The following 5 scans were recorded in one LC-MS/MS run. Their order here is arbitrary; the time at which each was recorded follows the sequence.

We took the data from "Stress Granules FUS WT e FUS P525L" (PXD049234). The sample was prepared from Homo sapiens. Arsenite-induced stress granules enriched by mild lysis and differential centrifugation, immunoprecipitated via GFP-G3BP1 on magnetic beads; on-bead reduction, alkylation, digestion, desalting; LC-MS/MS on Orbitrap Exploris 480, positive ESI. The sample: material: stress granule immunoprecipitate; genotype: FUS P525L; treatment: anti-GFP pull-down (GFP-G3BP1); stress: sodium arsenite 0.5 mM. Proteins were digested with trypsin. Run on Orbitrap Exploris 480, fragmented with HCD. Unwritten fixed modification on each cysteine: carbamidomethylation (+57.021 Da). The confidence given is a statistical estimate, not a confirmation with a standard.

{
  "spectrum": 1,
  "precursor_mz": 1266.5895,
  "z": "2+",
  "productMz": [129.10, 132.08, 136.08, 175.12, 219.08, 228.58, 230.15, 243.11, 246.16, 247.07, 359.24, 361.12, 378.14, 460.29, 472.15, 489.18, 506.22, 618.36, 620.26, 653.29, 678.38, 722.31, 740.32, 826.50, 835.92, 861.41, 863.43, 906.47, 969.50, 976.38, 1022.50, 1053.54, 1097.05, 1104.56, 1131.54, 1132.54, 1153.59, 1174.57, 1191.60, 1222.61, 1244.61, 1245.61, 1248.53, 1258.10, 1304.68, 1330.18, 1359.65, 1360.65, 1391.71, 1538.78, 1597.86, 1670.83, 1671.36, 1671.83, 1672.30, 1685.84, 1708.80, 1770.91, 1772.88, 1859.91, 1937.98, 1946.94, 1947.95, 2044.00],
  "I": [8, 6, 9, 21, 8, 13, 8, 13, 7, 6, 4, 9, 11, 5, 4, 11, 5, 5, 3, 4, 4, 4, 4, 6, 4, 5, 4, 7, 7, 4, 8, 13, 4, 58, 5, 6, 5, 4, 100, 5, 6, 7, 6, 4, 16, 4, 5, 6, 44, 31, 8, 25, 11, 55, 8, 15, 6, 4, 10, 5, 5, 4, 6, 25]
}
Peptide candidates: {"DMNQPSSSFFSISPTSNSSATIAR": 0.99}
Ion assignments: y1 at 175.12; a2 at 219.08; int. NQ at 243.11; y2 at 246.16; b2 at 247.07; y3 at 359.24; b3 at 361.12; y4 at 460.29; b4-17 at 472.15; b4 at 489.18; int. PSSSF at 506.22; y6 at 618.36; int. PSSSFF at 653.29; y9 at 906.47; b9-18 at 976.38; y20^2 at 1022.50; y11 at 1104.56; y12-17 at 1174.57; y12 at 1191.60; y13 at 1304.68; y14 at 1391.71; y15 at 1538.78; y16 at 1685.84; y17 at 1772.88; y18 at 1859.91; y19 at 1946.94; y19 13C at 1947.95; y20 at 2044.00
RT (min): 34.1

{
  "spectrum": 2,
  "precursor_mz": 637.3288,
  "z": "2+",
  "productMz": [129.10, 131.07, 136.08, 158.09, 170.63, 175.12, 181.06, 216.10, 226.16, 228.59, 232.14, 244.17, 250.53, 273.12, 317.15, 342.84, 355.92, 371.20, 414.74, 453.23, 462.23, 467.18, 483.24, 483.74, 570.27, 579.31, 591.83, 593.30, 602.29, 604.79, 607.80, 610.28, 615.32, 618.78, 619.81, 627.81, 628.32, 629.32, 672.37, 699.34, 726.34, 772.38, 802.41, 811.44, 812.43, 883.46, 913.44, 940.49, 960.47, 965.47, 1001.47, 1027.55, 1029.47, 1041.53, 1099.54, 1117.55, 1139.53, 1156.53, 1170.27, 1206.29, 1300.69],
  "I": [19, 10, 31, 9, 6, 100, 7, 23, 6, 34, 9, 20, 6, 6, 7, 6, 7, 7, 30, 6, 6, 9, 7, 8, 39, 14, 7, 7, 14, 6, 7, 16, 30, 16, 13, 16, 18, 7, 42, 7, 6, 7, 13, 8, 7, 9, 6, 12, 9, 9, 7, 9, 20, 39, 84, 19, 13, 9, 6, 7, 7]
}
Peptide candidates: {"SQTERPLATDR": 0.99}
Ion assignments: y1-17 at 158.09; y1 at 175.12; b2 at 216.10; y2-17 at 273.12; b3 at 317.15; y7^2 at 414.74; y4 at 462.23; b5 at 602.29; prec-18^2 at 628.32; y6 at 672.37; b6 at 699.34; y7-17 at 811.44; b7 at 812.43; b8 at 883.46; y8-17 at 940.49; y9-17 at 1041.53; b10 at 1099.54
RT (min): 14.4

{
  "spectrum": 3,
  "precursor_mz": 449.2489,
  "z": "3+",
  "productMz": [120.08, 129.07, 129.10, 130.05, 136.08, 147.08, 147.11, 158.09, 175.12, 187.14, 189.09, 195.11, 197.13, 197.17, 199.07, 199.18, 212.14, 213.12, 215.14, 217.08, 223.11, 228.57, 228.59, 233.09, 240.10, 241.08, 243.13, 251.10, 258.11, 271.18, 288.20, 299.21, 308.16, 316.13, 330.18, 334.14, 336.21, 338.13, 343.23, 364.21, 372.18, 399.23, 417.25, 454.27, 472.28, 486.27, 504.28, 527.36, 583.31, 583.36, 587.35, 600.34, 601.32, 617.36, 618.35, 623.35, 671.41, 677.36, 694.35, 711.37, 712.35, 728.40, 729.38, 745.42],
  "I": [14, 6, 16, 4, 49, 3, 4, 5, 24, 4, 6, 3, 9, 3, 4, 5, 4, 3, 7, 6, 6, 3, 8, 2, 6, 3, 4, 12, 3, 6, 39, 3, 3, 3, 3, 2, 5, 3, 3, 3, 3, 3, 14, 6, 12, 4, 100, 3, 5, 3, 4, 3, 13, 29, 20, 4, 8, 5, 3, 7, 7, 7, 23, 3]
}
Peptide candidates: {"KTLEEQISEIR": 0.99}
Ion assignments: y1-17 at 158.09; y1 at 175.12; int. TL-28 at 187.14; int. SE-28 at 189.09; int. TL-18 at 197.13; int. SE-18 at 199.07; b2-18 at 212.14; b2-17 at 213.12; int. TL at 215.14; int. SE at 217.08; int. EQ-18 at 240.10; int. LE at 243.13; int. EQ at 258.11; y2-17 at 271.18; y2 at 288.20; b3 at 343.23; y6-18^2 at 364.21; int. LEE at 372.18; y3-18 at 399.23; y3 at 417.25; b4-18 at 454.27; b4 at 472.28; y4-18 at 486.27; y4 at 504.28; b5-18 at 583.31; y5-17 at 600.34; b5 at 601.32; y5 at 617.36; b6-18 at 711.37; b6-17 at 712.35; y6-17 at 728.40; b6 at 729.38; y6 at 745.42
RT (min): 25.5

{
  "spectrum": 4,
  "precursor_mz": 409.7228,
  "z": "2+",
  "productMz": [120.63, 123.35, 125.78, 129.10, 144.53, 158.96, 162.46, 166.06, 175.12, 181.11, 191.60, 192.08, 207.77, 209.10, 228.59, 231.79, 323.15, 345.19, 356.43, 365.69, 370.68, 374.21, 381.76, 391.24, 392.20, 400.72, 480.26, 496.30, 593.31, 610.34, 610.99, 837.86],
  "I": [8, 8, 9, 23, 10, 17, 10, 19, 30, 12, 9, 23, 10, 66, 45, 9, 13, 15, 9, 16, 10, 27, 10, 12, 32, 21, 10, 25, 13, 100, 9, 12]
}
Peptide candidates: {"AHNAHLR": 0.95}
Ion assignments: y1 at 175.12; a2 at 181.11; b2 at 209.10; b3 at 323.15; y6-17^2 at 365.69; y6^2 at 374.21; prec-18^2 at 400.72; y4 at 496.30; y5-17 at 593.31; y5 at 610.34
RT (min): 12.5

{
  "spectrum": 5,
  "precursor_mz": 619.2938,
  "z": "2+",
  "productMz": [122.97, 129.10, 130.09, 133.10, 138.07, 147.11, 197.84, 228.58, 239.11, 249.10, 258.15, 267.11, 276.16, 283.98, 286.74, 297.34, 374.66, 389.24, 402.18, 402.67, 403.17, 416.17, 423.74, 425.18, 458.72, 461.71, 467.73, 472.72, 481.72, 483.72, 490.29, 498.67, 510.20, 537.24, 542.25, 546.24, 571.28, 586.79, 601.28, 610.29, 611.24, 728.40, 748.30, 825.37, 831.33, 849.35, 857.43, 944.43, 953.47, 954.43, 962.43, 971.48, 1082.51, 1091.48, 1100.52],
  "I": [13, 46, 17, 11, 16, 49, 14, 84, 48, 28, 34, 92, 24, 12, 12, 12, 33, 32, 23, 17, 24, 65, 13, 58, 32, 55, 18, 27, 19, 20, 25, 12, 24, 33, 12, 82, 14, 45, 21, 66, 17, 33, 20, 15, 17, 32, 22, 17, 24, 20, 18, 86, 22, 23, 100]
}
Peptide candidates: {"HENETHTLEK": 0.99}
Ion assignments: y1-18 at 129.10; y1-17 at 130.09; y1 at 147.11; a2 at 239.11; b2-18 at 249.10; y2-18 at 258.15; b2 at 267.11; y2 at 276.16; b6^2 at 374.66; y3 at 389.24; b7-18^2 at 416.17; b7^2 at 425.18; b8-18^2 at 472.72; b8^2 at 481.72; y4 at 490.29; b4 at 510.20; b9-18^2 at 537.24; y9-17^2 at 542.25; b9^2 at 546.24; prec-18^2 at 610.29; b5 at 611.24; y6 at 728.40; b6 at 748.30; b7-18 at 831.33; b7 at 849.35; y7 at 857.43; b8-18 at 944.43; y8-18 at 953.47; b8 at 962.43; y8 at 971.48; y9-18 at 1082.51; b9 at 1091.48; y9 at 1100.52
RT (min): 13.1